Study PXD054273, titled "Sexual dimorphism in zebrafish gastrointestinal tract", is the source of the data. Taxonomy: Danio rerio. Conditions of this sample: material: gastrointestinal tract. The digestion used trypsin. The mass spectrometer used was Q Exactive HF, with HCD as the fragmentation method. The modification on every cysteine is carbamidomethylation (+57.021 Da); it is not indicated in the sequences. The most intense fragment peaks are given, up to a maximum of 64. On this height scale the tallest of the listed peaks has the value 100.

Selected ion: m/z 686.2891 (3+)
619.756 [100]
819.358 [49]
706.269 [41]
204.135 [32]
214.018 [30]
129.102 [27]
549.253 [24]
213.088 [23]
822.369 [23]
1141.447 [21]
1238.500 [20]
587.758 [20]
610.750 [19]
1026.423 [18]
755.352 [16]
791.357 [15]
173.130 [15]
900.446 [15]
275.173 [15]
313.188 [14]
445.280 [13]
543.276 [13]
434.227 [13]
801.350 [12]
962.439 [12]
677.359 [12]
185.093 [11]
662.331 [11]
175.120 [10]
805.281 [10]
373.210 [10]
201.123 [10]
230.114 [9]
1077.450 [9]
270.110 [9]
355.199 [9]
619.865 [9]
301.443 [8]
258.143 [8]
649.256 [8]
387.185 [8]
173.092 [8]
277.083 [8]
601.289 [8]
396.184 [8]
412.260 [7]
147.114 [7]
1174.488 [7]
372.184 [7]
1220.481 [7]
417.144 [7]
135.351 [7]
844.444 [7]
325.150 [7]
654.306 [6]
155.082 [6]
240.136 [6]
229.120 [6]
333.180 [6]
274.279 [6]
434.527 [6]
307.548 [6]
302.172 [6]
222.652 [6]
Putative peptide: M[+15.9949]EKDEGIPDGM[+15.9949]CIDTEGK
Posterior probability: 99%
Error: +1.0 ppm
Matched intensity: 60%
Cleavages seen: 13 of 17
Measured neutral mass: 2055.845 Da
Stretches of unproven order: M1-E2, K3-E5, G10-M11
Peak annotations: {"619.756": "y11²⁺", "819.358": "b7", "706.269": "b6", "204.135": "y2", "129.102": "y1-H2O", "549.253": "y5", "213.088": "b2-CH4SO", "822.369": "y7", "1141.447": "y10", "1238.500": "y11", "587.758": "y11-CH4SO²⁺", "610.750": "y11-H2O²⁺", "1026.423": "y9", "791.357": "a7", "434.227": "y4", "801.350": "b7-H2O", "662.331": "y6", "201.123": "int ID-CO", "1077.450": "y10-CH4SO", "270.110": "int PDG", "649.256": "b5", "277.083": "b2", "147.114": "y1", "1220.481": "y11-H2O", "417.144": "int PDGM[+15.9949]", "229.120": "int ID", "333.180": "y3"}